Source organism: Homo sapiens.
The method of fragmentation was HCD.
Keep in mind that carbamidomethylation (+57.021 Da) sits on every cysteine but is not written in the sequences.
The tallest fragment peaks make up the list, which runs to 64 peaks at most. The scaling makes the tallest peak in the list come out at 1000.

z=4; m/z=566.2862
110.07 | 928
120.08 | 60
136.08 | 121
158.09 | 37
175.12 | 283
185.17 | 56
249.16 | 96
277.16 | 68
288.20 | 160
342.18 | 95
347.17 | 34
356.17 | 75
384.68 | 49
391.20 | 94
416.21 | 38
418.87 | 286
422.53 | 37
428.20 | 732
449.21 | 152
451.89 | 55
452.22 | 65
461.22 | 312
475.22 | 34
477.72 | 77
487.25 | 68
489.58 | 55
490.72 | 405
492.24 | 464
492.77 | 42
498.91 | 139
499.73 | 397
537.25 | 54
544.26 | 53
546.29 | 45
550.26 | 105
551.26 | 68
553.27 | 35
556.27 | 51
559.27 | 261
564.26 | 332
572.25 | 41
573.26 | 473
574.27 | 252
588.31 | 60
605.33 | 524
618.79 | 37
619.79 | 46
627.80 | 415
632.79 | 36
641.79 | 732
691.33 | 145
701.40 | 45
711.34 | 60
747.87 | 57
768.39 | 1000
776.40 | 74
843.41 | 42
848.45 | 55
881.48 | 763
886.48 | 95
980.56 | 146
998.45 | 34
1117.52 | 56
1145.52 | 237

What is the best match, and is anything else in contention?
RMQASHGETFHVLYLTTDR
Confidence: 99%
Alternatives: none

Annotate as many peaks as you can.
768.39 (y6) | 110.07 (immonium H) | 881.48 (y7) | 428.20 (b11+++) | 641.79 (b11++) | 605.33 (y5) | 573.26 (b10++) | 492.24 (y4) | 490.72 (b9-H2O++) | 499.73 (b9++) | 564.26 (b10-H2O++) | 461.22 (b12+++) | 175.12 (y1) | 574.27 (b5) | 1145.52 (b10) | 449.21 (b8++) | 691.33 (b12++) | 498.91 (b13+++) | 136.08 (immonium Y) | 249.16 (int. LY-CO) | 391.20 (y3) | 356.17 (b6++) | 776.40 (y13++) | 277.16 (int. LY) | 487.25 (b4) | 120.08 (immonium F) | 711.34 (b6) | 747.87 (b13++) | 1117.52 (a10) | 556.27 (b5-H2O) | 384.68 (b7++) | 416.21 (b3) | 158.09 (y1-NH3) | 632.79 (b11-H2O++) | 553.27 (b14+++) | 998.45 (b9) | 475.22 (y4-NH3) | 347.17 (b6-H2O++)

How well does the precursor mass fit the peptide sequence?
Against the calculated m/z of 566.2826, the error is +6.4 ppm.